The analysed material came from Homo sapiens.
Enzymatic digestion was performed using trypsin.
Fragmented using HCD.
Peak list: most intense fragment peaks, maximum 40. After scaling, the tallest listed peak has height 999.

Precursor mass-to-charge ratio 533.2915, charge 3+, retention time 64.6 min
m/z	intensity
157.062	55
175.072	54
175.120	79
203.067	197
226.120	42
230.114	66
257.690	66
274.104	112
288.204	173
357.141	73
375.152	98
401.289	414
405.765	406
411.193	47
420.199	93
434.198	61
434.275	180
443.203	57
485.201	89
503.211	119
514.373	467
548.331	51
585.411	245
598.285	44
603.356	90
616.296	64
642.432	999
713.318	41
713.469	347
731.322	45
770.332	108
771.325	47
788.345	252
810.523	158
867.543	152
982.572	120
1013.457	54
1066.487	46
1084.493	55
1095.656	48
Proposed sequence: SN(+0.98)ATQLDGPAGALLLR - secure, 99%
Chemical formula: C68H116N20O24
Precursor error: +3.5 ppm
Bonds covered: 14 of 15
Source protein: Vasopressin-neurophysin 2-copeptin (AVP, P01185)
Position in protein: 130-145
Organism: Homo sapiens
Matched peaks:
157.062	55	n/a
175.072	54	a2
175.120	79	y1
203.067	197	b2
226.120	42	internal GPA
230.114	66	internal TQ
257.690	66	y4^2
274.104	112	b3
288.204	173	y2
357.141	73	b4-H2O
375.152	98	b4
401.289	414	y3
405.765	406	y8^2
411.193	47	n/a
420.199	93	n/a
434.198	61	n/a
434.275	180	y9^2
443.203	57	n/a
485.201	89	b5-H2O
503.211	119	b5
514.373	467	y4
548.331	51	y11^2
585.411	245	y5
598.285	44	b6-H2O
603.356	90	y12-H2O^2
616.296	64	b6
642.432	999	y6
713.318	41	b7-H2O
713.469	347	y7
731.322	45	b7
770.332	108	b8-H2O
771.325	47	b8-NH3
788.345	252	b8
810.523	158	y8
867.543	152	y9
982.572	120	y10
1013.457	54	b11
1066.487	46	b12-H2O
1084.493	55	b12
1095.656	48	y11